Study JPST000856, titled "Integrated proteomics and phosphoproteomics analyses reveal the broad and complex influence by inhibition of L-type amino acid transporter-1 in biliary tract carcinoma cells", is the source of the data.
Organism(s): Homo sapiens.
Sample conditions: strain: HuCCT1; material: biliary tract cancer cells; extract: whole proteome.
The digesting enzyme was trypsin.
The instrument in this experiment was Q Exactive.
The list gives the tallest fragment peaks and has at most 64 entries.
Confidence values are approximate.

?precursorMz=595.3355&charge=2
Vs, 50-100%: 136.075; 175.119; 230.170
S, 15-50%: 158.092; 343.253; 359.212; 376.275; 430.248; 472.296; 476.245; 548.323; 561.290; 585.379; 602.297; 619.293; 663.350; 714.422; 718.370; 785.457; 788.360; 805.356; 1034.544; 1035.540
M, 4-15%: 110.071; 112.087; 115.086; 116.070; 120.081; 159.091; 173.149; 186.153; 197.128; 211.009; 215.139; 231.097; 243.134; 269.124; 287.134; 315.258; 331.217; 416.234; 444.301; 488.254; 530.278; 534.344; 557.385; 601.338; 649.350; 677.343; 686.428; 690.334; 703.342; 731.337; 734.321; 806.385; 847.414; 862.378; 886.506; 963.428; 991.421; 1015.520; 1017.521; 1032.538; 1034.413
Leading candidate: [+229.1629]-LQ[+0.9840]LEATER (0.99)
Modifications: a TMT 6/10/11-plex tag on the N-terminus and deamidation on Q2
Precursor error: +1.0 ppm
Share of listed intensity explained: 44%
Bonds covered: 7 of 7
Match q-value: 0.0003
Protein: Plectin (PLEC, Q15149)
Taxon: Homo sapiens
Neutral mass: 1188.656 Da
Ion assignments:
| m/z | ion |
|---|---|
| 230.170 | whole tag |
| 175.119 | y1 |
| 714.422 | b4 |
| 472.296 | b2 |
| 585.379 | b3 |
| 343.253 | b1 |
| 476.245 | y4 |
| 158.092 | y1-NH3 |
| 785.457 | b5 |
| 718.370 | y6 |
| 315.258 | a1 |
| 112.087 | imm R-NH3 |
| 847.414 | y7 |
| 686.428 | a4 |
| 444.301 | a2 |
| 287.134 | y2-NH3 |
| 557.385 | a3 |
| 886.506 | b6 |